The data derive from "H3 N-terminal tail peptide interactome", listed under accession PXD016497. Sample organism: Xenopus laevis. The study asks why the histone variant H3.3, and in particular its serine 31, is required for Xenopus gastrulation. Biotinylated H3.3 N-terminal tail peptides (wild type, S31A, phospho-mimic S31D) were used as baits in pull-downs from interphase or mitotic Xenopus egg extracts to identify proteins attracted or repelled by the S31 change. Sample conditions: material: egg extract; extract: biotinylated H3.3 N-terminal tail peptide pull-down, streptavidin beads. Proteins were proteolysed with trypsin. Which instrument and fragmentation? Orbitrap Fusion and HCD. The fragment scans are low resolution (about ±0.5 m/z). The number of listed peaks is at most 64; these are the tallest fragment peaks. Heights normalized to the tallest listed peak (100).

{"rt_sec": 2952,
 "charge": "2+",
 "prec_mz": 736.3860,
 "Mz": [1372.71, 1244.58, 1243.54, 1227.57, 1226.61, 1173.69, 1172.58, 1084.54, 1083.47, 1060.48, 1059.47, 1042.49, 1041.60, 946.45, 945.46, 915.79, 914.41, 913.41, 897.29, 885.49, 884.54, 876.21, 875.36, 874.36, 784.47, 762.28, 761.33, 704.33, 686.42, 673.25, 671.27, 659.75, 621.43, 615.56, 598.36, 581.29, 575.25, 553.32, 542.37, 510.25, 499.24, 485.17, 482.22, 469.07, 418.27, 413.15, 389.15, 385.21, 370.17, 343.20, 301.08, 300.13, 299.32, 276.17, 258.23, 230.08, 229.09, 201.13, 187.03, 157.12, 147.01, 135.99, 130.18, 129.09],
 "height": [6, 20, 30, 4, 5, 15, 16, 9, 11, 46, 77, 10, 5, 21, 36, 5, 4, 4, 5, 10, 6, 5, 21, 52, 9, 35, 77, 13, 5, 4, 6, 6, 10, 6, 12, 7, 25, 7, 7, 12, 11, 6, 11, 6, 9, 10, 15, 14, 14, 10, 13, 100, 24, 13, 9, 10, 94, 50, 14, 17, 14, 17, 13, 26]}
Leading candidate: VEAINALGEGELEK
How sure: 0.99
Modifications: none | Chemical formula: C63H106N16O24 | Calculated mass: 1470.7566 Da | Precursor error: +0.6 ppm | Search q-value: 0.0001 | Organism: Xenopus laevis | Observed mass: 1470.757 Da
Peak identities: y1+ 147.01, y2+ 276.17, y3+ 389.15, y5+ 575.25, y6+ 704.33, y7+ 761.33, y8+ 874.36, y9+ 945.46, y10+ 1059.47, y11+ 1172.58, y12+ 1243.54, y13+ 1372.71, b2+ 229.09, b3+ 300.13, b4+ 413.15, b6+ 598.36, b9+ 897.29, b11+ 1083.47, y1-H2O+ 129.09, y6-H2O+ 686.42, y10-H2O+ 1041.60, y10-NH3+ 1042.49, y12-NH3+ 1226.61, b5-NH3+ 510.25, b6-NH3+ 581.29, a2+ 201.13, a4+ 385.21, a5+ 499.24, y7+ isotope 762.28, y8+ isotope 875.36, y9+ isotope 946.45, y10+ isotope 1060.48, b11+ isotope 1084.54, y11+ isotope 1173.69, y12-NH3+ isotope 1227.57, y12+ isotope 1244.58